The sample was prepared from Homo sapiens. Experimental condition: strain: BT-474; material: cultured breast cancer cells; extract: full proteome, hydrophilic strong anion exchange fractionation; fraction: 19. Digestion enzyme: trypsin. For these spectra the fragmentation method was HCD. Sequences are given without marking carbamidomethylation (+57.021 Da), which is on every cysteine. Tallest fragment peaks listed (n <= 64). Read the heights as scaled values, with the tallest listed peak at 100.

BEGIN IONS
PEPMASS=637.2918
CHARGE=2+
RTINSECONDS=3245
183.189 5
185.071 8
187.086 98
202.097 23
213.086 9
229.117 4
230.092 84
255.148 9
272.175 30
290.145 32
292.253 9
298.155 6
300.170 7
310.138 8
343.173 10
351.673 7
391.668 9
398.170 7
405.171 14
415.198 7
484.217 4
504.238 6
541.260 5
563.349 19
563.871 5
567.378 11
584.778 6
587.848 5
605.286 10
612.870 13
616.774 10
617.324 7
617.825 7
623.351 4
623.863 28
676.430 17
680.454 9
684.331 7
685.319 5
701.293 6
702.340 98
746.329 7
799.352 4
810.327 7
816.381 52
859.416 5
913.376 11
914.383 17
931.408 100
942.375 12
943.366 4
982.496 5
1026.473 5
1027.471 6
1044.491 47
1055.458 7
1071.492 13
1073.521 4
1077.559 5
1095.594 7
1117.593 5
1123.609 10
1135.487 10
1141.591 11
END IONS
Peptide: [Carbamyl]-WIDNPTVDDR, probability 99%
Modifications: carbamylation on the N-terminus
Elemental formula: C54H80N16O20
Precursor mass error: -3.5 ppm
Matched intensity: 52%
Cleavages seen: 8 of 9
Protein match: Vinculin (VCL, P18206)
Protein's organism: Homo sapiens
Peak identities: a1 at 202.097 | internal ID at 229.117 | b1 at 230.092 | y2 at 290.145 | b2 at 343.173 | y6++ at 351.673 | y3 at 405.171 | y4 at 504.238 | y5 at 605.286 | y6-H2O at 684.331 | y6-NH3 at 685.319 | y6 at 702.340 | y7-NH3 at 799.352 | y7 at 816.381 | y8-NH3 at 914.383 | y8 at 931.408 | y9-H2O at 1026.473 | y9-NH3 at 1027.471 | y9 at 1044.491